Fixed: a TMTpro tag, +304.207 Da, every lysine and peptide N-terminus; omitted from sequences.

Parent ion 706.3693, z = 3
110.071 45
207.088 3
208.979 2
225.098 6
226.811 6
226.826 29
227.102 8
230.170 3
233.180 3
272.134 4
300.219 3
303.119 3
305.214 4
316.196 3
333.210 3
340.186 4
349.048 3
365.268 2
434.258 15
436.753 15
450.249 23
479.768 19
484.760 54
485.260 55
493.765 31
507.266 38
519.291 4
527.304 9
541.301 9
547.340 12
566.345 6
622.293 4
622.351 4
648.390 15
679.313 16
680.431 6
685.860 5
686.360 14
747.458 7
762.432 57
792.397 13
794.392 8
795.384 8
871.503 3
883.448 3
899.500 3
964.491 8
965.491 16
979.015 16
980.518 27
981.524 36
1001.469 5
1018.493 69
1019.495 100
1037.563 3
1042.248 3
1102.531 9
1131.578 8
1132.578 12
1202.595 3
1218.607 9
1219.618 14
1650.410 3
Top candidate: ELTNHSLPEIGDAFGGR (high, 99%)
PTMs: only the fixed ones | Formula: C86[13C]7H146N24[15N]2O30 | Explained intensity: 55% | Measured neutral mass: 2116.086 Da | Order taken from the database: P8-E9, A13-R17
Explained peaks:
110.071,imm H
207.088,internal HS-H2O
225.098,internal HS
227.102,internal PE
272.134,y3-NH3+
305.214,cleaved tag
340.186,internal LPE
434.258,b1+
450.249,b5++
484.760,b6-H2O++
485.260,b6-H2O++ isotope
493.765,b6++
507.266,y5+
541.301,b7-H2O++
547.340,b2+
622.293,y6+
648.390,b3+
679.313,y7+
762.432,b4+
792.397,y8+
899.500,b5+
1001.469,y10-NH3+
1018.493,y10+
1131.578,y11+
1218.607,y12+

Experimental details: Proteins were cut into peptides with trypsin. The mass spectrometer used for acquisition was Orbitrap Fusion Lumos.